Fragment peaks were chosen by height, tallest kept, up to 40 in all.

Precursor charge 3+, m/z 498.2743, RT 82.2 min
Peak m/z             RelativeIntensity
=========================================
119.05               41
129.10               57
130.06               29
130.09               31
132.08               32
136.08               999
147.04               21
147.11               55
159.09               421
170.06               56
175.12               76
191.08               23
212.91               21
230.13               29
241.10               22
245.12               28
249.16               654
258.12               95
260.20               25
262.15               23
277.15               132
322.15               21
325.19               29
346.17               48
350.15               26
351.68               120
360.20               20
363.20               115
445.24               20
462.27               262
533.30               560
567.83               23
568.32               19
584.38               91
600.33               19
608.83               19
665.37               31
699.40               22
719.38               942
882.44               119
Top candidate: YLEM(+15.99)LKDPNIIK
Probability correct: 99%
Modifications: oxidation on M4 | Chemical formula: C68H113N15O20S | Monoisotopic mass: 1491.8007 Da | Explained intensity: 40% | Bonds covered: 6 of 11 | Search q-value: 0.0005 | Measured neutral mass: 1491.801 Da | Residues the ladder does not order: E3-K6, P8-I10
Ion assignments:
129.10	y1-H2O
130.09	y1-NH3
136.08	Y immonium
147.11	y1
249.16	a2
260.20	y2
277.15	b2
325.19	internal PNI
584.38	y5
608.83	y10(2+)
665.37	y11(2+)
699.40	y6

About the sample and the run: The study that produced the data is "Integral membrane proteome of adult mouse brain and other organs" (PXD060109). Sample: Mus musculus. The sample: genotype: wild type; material: kidney; extract: integral membrane fraction (carbonate-extracted); time: adult. Proteins were proteolysed with trypsin.